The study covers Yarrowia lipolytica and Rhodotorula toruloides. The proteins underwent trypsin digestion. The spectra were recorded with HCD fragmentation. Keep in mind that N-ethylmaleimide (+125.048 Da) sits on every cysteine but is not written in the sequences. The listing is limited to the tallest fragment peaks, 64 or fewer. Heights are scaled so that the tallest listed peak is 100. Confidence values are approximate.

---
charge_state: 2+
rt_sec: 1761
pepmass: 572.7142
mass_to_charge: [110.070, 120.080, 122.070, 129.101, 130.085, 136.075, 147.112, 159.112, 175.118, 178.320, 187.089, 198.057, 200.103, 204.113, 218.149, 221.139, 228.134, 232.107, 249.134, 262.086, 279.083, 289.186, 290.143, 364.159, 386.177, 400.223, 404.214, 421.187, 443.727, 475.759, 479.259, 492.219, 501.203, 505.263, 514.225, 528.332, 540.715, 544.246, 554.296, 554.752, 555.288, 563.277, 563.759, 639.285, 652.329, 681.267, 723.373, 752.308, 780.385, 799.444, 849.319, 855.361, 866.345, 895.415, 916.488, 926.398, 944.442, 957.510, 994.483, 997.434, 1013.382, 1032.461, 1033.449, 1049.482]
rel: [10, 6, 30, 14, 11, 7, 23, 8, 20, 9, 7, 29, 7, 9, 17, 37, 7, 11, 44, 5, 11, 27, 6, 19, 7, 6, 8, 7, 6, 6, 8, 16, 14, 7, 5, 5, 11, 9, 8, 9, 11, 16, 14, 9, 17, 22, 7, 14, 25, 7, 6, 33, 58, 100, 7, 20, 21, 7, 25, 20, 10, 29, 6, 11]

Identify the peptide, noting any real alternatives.
1. MM(+15.99)NAYCDR - 0.85
2. M(+15.99)MNAYCDR - 0.15

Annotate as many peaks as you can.
y1 at 175.118, y2 at 290.143, y4 at 681.267, y5 at 752.308, y6 at 866.345, y7 at 1013.382, b2 at 279.083, y6-NH3 at 849.319, prec-CH4SO++ at 540.715, immonium Y at 136.075

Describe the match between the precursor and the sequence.
The computed m/z is 572.7146; the error is therefore -0.8 ppm.

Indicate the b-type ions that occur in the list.
b2.

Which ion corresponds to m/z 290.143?
The ion observed at m/z 290.143 is y2. It represents the last 2 residues (DR), charge 1+.